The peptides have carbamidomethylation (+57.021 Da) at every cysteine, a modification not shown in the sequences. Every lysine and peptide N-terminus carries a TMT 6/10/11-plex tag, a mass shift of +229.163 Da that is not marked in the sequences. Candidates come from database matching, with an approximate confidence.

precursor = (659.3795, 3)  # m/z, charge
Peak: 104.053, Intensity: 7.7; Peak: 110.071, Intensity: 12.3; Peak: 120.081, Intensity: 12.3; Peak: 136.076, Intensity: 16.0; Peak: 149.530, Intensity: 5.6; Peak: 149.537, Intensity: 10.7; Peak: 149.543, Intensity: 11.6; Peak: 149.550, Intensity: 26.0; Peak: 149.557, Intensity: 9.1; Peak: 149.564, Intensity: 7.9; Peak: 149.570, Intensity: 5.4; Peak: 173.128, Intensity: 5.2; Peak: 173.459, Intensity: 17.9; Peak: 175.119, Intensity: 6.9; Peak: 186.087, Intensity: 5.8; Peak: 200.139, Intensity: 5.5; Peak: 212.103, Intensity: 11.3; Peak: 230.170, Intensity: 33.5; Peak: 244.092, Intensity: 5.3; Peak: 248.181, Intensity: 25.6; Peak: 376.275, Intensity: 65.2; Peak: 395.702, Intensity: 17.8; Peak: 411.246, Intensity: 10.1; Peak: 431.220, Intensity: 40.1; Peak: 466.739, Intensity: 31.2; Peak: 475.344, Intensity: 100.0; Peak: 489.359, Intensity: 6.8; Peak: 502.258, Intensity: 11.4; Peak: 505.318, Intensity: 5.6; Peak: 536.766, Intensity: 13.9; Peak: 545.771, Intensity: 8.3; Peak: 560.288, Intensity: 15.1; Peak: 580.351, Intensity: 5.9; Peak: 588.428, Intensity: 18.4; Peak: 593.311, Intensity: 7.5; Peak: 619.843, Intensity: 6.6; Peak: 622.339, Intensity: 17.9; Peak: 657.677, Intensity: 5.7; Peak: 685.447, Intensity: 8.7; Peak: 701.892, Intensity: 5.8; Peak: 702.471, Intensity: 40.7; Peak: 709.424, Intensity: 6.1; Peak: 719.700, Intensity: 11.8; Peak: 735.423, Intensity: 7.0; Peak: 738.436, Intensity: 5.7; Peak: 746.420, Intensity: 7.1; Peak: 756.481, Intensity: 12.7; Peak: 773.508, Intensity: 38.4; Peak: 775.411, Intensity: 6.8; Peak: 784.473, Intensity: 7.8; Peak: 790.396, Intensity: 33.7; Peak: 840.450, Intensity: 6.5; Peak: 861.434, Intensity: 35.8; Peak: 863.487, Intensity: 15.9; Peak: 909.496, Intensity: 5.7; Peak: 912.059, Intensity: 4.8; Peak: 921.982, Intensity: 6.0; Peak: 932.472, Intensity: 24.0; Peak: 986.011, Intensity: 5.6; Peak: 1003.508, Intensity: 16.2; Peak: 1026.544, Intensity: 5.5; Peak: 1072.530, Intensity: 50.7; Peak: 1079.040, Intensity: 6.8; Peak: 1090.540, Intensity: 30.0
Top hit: SQN[+0.9840]VMAAASIANIVK
Confidence: highly likely, 85%
Other candidates: SQ[+0.9840]NVMAAASIANIVK [less likely, 10%]
Localization is not certain.
Calculated mass: 1975.1178 Da
Intensity explained: 52%
Cleavages seen: 11 of 14
Organism: Homo sapiens
Order taken from the database: S1-N3, V4-M5
Assignments (top candidate):
104.053,immonium M
186.087,AN internal
230.170,whole tag
244.092,QN[+0.9840] internal
376.275,y1
475.344,y2
560.288,b3
588.428,y3
685.447,y4-17
702.471,y4
756.481,y5-17
773.508,y5
790.396,b5
861.434,b6
932.472,b7
1003.508,b8
1072.530,b9-18
1090.540,b9

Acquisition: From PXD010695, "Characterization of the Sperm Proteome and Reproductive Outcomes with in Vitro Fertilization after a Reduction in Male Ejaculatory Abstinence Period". Sample source (organism): Homo sapiens. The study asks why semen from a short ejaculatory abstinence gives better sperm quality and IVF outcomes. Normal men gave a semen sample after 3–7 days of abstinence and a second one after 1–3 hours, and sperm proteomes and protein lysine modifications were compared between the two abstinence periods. Conditions of this sample: material: sperm from semen; clinical group: normal. Peptides were generated by digestion with trypsin. Spectra from Orbitrap Fusion, fragmentation method HCD.